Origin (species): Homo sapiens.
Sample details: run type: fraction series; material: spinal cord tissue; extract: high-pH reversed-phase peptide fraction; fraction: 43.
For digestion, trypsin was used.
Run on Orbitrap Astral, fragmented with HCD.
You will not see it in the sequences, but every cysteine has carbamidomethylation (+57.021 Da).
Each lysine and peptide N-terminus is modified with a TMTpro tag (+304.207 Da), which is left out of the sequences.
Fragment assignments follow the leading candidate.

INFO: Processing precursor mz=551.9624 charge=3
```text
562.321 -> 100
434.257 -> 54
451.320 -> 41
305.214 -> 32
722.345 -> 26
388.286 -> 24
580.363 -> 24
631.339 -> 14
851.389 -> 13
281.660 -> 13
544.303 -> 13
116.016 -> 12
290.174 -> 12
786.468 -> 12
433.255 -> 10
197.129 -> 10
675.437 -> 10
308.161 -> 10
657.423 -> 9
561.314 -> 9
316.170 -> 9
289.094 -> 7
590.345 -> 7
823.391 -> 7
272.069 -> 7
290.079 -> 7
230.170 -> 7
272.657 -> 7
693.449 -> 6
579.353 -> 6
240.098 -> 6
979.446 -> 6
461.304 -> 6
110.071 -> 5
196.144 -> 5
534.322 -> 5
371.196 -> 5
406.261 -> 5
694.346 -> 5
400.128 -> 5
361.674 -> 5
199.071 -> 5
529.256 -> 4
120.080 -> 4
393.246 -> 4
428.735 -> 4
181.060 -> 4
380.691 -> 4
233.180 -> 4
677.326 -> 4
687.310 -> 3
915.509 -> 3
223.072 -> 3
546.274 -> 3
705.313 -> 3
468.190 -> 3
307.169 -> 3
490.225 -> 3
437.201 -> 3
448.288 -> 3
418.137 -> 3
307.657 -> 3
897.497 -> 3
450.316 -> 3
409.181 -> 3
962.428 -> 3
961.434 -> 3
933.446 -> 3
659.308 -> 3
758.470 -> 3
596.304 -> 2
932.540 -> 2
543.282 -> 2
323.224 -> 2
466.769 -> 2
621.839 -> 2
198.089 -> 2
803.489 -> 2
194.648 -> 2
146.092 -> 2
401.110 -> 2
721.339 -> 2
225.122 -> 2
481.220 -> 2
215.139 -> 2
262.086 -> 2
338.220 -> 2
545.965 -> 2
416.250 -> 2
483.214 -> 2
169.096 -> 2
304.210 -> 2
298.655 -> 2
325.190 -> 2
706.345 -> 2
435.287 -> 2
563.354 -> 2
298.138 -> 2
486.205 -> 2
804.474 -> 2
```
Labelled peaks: no ion series assigned
Likeliest peptide: no confident match
Observed mass: 1652.865 Da